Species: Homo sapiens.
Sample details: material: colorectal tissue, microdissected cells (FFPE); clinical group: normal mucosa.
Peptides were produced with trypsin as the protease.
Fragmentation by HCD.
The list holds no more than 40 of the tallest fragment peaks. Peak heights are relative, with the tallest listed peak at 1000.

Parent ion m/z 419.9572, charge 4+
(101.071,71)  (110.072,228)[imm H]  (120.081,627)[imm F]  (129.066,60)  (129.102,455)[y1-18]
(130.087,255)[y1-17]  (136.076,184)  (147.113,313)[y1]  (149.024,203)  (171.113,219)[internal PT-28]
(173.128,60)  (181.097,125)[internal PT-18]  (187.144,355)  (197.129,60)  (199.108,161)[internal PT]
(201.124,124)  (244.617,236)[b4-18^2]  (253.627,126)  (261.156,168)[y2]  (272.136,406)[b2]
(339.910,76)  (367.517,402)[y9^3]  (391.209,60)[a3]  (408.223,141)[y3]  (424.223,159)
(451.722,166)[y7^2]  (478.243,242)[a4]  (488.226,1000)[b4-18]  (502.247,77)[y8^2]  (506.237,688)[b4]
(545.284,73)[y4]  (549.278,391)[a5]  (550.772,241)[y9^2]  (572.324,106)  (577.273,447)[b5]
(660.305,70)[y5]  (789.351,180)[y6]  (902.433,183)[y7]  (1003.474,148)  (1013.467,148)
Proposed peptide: RDFSAPTLEDHFNK
Assignment confidence: 0.99
Close rivals: n/a
PTMs: none
Monoisotopic mass: 1675.7954 Da
Mass error: +2.5 ppm
Explained intensity: 80%
Bond coverage: 11 of 13
Protein: Microfibrillar-associated protein 1 (MFAP1, P55081)